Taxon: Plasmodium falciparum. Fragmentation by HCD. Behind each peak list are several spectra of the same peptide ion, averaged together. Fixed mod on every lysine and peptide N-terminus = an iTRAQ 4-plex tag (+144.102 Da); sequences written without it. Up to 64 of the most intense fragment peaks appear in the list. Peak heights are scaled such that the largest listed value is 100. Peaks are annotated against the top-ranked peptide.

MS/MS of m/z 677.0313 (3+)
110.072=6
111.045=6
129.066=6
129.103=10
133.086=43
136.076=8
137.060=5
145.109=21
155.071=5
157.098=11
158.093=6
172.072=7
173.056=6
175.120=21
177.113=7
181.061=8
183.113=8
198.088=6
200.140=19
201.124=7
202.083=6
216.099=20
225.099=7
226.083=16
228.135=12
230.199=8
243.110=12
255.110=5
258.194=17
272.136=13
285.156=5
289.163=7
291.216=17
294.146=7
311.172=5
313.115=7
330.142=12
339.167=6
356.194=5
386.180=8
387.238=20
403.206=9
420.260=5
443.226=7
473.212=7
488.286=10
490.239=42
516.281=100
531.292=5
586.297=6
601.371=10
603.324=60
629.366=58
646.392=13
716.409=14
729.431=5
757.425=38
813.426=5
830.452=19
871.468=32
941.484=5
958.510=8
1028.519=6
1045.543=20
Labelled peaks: [(145.11, "whole tag"), (158.09, "y1-NH3"), (175.12, "y1"), (183.11, "int. IS-H2O"), (198.09, "int. SQ-H2O"), (200.14, "int. NI-CO"), (201.12, "int. IS"), (202.08, "int. SN"), (216.10, "int. SQ"), (228.14, "int. NI"), (230.20, "a1"), (243.11, "int. QN"), (258.19, "b1"), (272.14, "y2-NH3"), (289.16, "y2"), (330.14, "int. SQN"), (356.19, "int. LQN"), (386.18, "y3-NH3"), (387.24, "b2"), (403.21, "y3"), (443.23, "int. QNIS"), (473.21, "y4-NH3"), (488.29, "a3"), (490.24, "y4"), (516.28, "b3"), (586.30, "y5-NH3"), (601.37, "a4"), (603.32, "y5"), (629.37, "b4"), (716.41, "y6"), (729.43, "a5"), (757.43, "b5"), (813.43, "y7-NH3"), (830.45, "y7"), (871.47, "b6"), (941.48, "y8-NH3"), (958.51, "y8"), (1028.52, "y9-NH3"), (1045.54, "y9")]
Suggested sequence: LEELQNISQNILSNNR (99%)
Molecular formula: C82[13C]3H145N26[15N]O30 | Calculated mass: 2028.0722 Da | Explained intensity: 75% | Bond coverage: 15 of 15